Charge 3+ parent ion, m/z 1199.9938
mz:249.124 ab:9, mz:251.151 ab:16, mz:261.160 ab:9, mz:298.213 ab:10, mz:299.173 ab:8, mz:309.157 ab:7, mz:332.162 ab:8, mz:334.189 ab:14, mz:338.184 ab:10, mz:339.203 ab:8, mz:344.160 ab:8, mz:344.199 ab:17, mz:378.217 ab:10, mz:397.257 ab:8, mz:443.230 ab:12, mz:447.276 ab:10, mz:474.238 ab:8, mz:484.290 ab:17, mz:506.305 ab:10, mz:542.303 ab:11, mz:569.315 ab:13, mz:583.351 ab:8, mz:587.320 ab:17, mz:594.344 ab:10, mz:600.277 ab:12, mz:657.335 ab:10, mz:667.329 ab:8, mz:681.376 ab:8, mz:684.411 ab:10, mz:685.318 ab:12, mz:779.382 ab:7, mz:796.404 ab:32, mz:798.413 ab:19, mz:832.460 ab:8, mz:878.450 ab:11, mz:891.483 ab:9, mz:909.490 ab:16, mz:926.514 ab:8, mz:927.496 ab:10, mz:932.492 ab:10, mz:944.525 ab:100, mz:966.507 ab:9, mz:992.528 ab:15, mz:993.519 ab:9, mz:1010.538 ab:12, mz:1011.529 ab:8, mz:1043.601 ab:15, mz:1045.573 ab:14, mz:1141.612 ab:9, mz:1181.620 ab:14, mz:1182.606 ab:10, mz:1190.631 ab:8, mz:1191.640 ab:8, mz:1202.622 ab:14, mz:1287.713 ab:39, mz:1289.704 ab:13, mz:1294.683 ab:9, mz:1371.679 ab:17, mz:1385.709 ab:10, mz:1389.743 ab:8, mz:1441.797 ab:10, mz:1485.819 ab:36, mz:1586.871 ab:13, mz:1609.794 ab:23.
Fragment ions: 397.257 -> y3 +HLK; 484.290 -> y4 +S; 583.351 -> y5 +V; 684.411 -> y6 +T; 944.525 -> y8 +PY; 1043.601 -> y9 +V; 1287.713 -> y11 +PF; 1485.819 -> y13 +PT; 1586.871 -> y14 +T; 334.189 -> y6-NH3++; 926.514 -> y8-H2O; 927.496 -> y8-NH3; 1141.612 -> y20-NH3++; 1190.631 -> y21-H2O++; 339.203 -> b4-H2O; 587.320 -> b6-H2O; 299.173 -> int. QGI; 338.184 -> int. SHL; 344.199 -> int. PFV; 443.230 -> int. PTPF; 447.276 -> int. IPVH; 542.303 -> int. PTPFV; 594.344 -> int. PVHLF; 681.376 -> int. PVHLFS
What it could be:
1) LAATTFISQGIPVHLFSDITPTPFVPYTVSHLK [90%]
PTMs: none | Elemental formula: C171H261N39O46 | Monoisotopic mass: 3596.9283 Da | Error: +8.7 ppm | Cleavages seen: 9 of 32 | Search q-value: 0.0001 | Source protein: Phosphoglucomutase 2 (PGM2, H0VP49) | Species: Cavia porcellus | Neutral mass: 3596.960 Da | Order taken from the database: L1-I19, P21-T22, P23-F24, P26-Y27, H31-K33

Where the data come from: The study's record names Rattus norvegicus and Cavia porcellus. The sample: run type: fraction series; material: cochlea (whole tissue); health: healthy; extract: SDS-PAGE in-gel trypsin digest; fraction: gel slice 4. Proteolysis was carried out with trypsin. Acquired on Q Exactive with HCD.